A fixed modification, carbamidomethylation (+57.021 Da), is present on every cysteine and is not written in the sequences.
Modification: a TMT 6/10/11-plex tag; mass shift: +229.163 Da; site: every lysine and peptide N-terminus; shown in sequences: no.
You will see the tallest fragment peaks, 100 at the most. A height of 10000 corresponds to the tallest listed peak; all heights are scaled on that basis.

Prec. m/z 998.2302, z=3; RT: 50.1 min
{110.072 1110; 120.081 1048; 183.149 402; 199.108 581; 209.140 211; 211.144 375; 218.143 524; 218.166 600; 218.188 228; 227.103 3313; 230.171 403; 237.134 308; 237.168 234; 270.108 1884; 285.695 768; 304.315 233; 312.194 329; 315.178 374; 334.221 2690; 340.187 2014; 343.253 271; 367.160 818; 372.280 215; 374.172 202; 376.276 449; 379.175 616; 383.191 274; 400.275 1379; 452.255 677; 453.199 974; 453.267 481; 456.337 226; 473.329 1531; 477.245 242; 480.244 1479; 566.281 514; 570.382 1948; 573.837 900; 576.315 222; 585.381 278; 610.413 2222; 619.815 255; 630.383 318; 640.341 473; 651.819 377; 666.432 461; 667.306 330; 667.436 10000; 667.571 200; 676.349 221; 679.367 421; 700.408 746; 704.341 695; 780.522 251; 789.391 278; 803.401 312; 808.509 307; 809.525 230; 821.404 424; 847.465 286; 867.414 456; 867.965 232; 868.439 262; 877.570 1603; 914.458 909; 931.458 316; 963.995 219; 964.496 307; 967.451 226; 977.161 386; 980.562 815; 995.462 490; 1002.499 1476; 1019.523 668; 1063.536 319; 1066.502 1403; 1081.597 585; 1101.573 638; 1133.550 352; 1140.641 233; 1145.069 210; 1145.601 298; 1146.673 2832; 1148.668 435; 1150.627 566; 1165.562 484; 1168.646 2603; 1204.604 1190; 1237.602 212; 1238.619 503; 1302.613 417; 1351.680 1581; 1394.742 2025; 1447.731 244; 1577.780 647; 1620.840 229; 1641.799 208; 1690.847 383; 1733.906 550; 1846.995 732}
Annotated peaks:
376.276: y1 +K
473.329: y2 +P
237.168: y2(2+)
570.382: y3 +P
285.695: y3(2+)
667.436: y4 +P
334.221: y4(2+)
780.522: y5 +L
877.570: y6 +P
1146.673: y9 +PGD
573.837: y9(2+)
630.383: y10(2+) +L
400.275: b2 +GI
610.413: b4 +PL
808.509: b6 +PT
980.562: b8 +GD
1081.597: b9 +T
1168.646: b10 +S
1394.742: b12 +PE
1620.840: b14 +PE
1733.906: b15 +L
1846.995: b16 +L
1150.627: b10-18
372.280: a2
1140.641: a10
183.149: int. IP-28
199.108: int. PT
211.144: int. IP
227.103: int. PE
270.108: int. PGD
312.194: int. LPT
340.187: int. PEL
367.160: int. PGDP
383.191: int. LPGD
453.199: int. PEPE
480.244: int. PGDPL
566.281: int. PEPEL
679.367: int. PEPELL
230.171: intact tag
Top hit: GIPLPTGDTSPEPELLPGDPLPPPK
Conf.: very high, 99%
Modifications: only the fixed ones | Molecular formula: C132[13C]8H224N28[15N]2O41 | Calculated mass: 2991.6574 Da | Intensity explained: 63% | Backbone bonds with an ion: 16 of 24 | Protein's organism: Rattus norvegicus | Residues the ladder does not order: G1-I2, P3-L4, P5-T6, G7-D8, P11-E12, P13-E14, P17-D19

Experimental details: Material from Rattus norvegicus was analysed. The sample: material: adenohypophysis; multiplexed conditions: negative control and GnRH (gonadorelin) treated. Digested with trypsin. Fragmentation was carried out by HCD, with Q Exactive HF as the instrument.